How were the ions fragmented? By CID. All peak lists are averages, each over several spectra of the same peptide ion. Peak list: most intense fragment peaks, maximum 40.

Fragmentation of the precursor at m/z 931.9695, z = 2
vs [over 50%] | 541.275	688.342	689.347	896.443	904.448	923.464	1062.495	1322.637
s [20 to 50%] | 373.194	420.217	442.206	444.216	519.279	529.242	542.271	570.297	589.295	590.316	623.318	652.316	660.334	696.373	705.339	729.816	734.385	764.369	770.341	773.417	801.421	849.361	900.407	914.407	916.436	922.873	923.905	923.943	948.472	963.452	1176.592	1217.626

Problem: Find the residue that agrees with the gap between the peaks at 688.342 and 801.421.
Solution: With a residue mass of 113.084, leucine or isoleucine (L/I) matches the gap of 113.079.

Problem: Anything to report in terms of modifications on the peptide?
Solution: Yes, record carbamidomethylation on C3.

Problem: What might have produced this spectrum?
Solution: APC(+57.02)IVFIDEIDAVGSTR, 99%

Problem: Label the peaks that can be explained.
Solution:
420.217 y4
519.279 y5
590.316 y6
705.339 y7
1062.495 y10
1322.637 y12
896.443 y16++
442.206 b4
541.275 b5
688.342 b6
801.421 b7
916.436 b8
773.417 a7
923.464 prec-NH3++
542.271 b5 13C

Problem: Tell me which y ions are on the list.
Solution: y4, y5, y6, y7, y10, y12 and y16.